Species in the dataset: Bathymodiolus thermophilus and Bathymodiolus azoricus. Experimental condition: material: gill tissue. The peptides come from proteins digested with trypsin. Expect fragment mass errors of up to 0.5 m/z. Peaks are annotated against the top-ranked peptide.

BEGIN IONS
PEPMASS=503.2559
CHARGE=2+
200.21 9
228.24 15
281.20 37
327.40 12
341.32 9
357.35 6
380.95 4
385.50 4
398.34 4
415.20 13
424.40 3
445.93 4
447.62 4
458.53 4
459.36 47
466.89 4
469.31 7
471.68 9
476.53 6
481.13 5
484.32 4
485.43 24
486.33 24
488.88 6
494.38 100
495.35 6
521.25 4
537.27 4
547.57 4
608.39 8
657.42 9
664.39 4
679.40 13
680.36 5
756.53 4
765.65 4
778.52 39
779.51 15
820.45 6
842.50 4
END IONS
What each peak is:
m/z 537.27: y5
m/z 608.39: y6 +A
m/z 679.40: y7 +A
m/z 778.52: y8 +V
m/z 228.24: b2 +NI
m/z 327.40: b3 +V
m/z 398.34: b4 +A
m/z 469.31: b5 +A
m/z 842.50: b9-NH3
m/z 200.21: a2
m/z 494.38: precursor-H2O^2
m/z 680.36: y7 isotope
m/z 779.51: y8 isotope
Peptide: NIVAAGM[+15.9949]ADK, probability 98%
Modifications: oxidation on M7; Calculated monoisotopic mass: 1004.4961 Da; Precursor mass error: +1.2 ppm; Share of listed intensity explained: 48%; Backbone bonds with an ion: 4 of 9; Residues whose order the peaks leave open: N1-I2, G6-K10